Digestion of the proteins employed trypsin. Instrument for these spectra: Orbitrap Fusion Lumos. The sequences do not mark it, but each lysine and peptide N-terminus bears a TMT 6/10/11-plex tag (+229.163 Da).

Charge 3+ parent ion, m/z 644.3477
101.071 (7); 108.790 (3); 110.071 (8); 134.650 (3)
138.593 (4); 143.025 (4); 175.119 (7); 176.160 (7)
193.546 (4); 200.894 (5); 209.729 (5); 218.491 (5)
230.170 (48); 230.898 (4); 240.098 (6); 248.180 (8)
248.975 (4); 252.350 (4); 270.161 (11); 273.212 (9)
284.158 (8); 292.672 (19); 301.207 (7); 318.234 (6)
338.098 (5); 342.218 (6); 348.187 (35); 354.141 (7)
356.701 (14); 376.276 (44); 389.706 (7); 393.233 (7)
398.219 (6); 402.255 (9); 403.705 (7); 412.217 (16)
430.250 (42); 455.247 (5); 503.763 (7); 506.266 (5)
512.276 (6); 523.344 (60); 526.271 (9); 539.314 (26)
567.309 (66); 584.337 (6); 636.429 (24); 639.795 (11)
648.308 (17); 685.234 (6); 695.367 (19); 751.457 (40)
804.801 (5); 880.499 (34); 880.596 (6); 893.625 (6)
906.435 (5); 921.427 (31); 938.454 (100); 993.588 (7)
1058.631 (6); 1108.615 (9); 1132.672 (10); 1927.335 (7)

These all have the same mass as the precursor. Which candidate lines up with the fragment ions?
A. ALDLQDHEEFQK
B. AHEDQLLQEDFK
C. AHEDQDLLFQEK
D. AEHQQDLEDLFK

AEHQQDLEDLFK, labeled D.

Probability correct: 99%
Interpreted peaks: 101.071 -> imm. Q; 110.071 -> imm. H; 230.170 -> cleaved tag; 273.212 -> a1+; 284.158 -> b3++; 301.207 -> b1+; 348.187 -> b4++; 376.276 -> y1+; 402.255 -> a2+; 403.705 -> b5-NH3++; 412.217 -> b5++; 430.250 -> b2+; 523.344 -> y2+; 526.271 -> b7++; 539.314 -> a3+; 567.309 -> b3+; 636.429 -> y3+; 639.795 -> b9-NH3++; 648.308 -> b9++; 695.367 -> b4+; 751.457 -> y4+; 880.499 -> y5+; 921.427 -> b6-NH3+; 938.454 -> b6+; 993.588 -> y6+; 1108.615 -> y7+